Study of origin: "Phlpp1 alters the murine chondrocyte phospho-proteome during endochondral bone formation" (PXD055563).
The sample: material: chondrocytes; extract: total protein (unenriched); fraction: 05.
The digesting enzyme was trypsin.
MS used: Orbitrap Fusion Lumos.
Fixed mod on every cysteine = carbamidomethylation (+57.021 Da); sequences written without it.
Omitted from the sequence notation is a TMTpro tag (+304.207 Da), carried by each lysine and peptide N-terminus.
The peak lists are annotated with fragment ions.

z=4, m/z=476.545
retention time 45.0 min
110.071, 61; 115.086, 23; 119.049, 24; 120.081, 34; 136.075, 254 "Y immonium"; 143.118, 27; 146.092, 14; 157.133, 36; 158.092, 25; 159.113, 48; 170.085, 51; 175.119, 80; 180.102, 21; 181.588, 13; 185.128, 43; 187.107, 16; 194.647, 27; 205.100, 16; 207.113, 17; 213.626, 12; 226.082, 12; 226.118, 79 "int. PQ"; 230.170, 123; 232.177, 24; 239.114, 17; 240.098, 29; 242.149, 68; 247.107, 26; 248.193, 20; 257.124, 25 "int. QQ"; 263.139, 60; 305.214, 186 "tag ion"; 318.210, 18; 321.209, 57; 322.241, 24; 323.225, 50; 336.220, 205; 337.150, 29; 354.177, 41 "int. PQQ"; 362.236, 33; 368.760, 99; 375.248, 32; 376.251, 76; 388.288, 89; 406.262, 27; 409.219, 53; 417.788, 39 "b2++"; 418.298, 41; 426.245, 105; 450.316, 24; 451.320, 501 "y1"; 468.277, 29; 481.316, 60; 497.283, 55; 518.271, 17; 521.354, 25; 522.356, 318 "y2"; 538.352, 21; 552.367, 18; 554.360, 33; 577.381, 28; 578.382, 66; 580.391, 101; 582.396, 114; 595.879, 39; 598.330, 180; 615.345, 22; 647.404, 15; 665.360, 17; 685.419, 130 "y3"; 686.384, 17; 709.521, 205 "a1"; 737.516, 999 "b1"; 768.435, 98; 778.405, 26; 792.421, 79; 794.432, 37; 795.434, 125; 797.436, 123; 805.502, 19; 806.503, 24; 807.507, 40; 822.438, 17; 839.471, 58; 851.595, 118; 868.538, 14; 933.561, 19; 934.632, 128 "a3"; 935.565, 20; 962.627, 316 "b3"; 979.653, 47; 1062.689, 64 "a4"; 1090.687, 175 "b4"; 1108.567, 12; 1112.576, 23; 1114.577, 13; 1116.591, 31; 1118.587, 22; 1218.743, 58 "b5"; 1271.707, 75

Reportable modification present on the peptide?
No, there is none to report.

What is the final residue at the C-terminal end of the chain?
K (lysine).

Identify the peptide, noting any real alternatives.
#1 KPQQQYAK: 0.99